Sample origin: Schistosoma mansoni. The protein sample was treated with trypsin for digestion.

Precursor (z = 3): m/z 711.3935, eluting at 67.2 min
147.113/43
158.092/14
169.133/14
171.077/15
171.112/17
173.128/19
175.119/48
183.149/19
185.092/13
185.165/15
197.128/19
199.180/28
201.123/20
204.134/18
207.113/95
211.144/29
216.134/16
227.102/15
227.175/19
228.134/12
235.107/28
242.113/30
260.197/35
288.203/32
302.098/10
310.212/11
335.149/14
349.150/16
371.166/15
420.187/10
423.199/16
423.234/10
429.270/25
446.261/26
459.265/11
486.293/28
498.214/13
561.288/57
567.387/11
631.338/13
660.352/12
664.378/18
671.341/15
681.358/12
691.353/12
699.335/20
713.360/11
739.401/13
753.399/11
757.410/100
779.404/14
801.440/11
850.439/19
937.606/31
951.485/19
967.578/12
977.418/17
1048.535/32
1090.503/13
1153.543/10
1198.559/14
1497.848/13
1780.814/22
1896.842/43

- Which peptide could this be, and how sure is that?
  SFNASKPLVTTTKPVN[+0.9840]GELK
Match confidence: confident, 99%
Runners-up: none close

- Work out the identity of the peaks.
  y1 = 147.113, y2 = 260.197, y4 = 446.261, y5 = 561.288, y6 = 660.352, y7 = 757.410, y14 = 1497.848, b2 = 235.107, b3 = 349.150, b4 = 420.187, b8²⁺ = 423.234, y7-H2O = 739.401, a2 = 207.113, int. N[+0.9840]GE = 302.098, int. PLV = 310.212

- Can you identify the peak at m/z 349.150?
  Ion: b3. m/z: 349.150. Corresponds to the first 3 residues (SFN), charge 1+.

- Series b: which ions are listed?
  b2, b3, b4 and b8.